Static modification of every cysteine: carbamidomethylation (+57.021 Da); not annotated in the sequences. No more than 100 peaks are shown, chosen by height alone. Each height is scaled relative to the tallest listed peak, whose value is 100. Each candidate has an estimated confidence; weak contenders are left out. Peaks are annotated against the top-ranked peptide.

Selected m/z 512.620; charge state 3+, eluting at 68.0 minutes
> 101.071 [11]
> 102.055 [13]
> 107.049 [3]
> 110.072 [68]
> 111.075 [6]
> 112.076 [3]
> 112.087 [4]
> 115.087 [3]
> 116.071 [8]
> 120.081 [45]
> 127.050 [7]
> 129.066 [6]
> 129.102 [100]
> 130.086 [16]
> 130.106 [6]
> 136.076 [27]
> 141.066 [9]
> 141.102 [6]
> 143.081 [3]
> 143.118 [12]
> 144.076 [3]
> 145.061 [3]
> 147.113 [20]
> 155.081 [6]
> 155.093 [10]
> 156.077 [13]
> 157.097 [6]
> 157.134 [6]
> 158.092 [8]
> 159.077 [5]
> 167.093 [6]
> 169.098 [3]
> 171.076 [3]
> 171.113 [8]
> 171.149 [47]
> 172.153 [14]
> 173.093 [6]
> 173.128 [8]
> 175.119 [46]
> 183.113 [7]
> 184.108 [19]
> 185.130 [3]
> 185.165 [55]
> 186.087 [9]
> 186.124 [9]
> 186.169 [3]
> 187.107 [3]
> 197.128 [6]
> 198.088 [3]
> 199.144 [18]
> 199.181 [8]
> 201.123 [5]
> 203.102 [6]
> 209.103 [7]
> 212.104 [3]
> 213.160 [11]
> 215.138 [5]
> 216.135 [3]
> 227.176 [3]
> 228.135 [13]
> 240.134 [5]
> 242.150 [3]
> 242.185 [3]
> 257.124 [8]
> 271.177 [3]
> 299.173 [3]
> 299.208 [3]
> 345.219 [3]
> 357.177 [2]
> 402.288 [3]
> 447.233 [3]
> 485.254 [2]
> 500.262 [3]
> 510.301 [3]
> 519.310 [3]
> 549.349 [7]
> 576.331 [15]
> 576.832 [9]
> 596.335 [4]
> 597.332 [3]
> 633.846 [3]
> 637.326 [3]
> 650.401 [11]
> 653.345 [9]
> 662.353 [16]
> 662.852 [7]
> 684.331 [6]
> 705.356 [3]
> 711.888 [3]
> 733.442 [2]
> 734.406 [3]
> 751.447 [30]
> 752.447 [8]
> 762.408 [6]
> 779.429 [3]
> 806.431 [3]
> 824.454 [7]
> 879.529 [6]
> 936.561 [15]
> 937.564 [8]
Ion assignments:
a2: 185.165
y1: 175.119
F immonium: 120.081
y6: 751.447
y13^2: 662.353
y11^2: 576.331
y8: 936.561
b2: 213.160
y5: 650.401
y11^2 M+1: 576.832
y13-H2O^2: 653.345
y1-NH3: 158.092
y6 M+1: 752.447
y8 M+1: 937.564
y13^2 M+1: 662.852
y4: 549.349
y7: 879.529
R-NH3 immonium: 112.087
y9^2: 519.310
y3: 402.288
a2 M+1: 186.169
a3: 242.185
y12^2: 633.846
y9-H2O^2: 510.301
y14^2: 711.888
y6-H2O: 733.442
b11-H2O^2: 485.254
Matches: {"LVGDGGTGKTTFVKR": "very likely"}
PTMs: none
Calculated mass: 1534.8467 Da
Share of listed intensity explained: 33%
Protein: GTP-binding nuclear protein Ran (RAN, P62826)
Location: 15-29
Observed mass: 1534.838 Da

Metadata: Organism(s): Homo sapiens. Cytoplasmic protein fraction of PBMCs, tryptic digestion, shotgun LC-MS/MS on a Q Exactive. Experimental condition: material: peripheral blood mononuclear cells; treatment: inflammatory stimulation; extract: cytoplasmic protein fraction; method: Q Exactive, shotgun LC-MS/MS. Fragmented by HCD.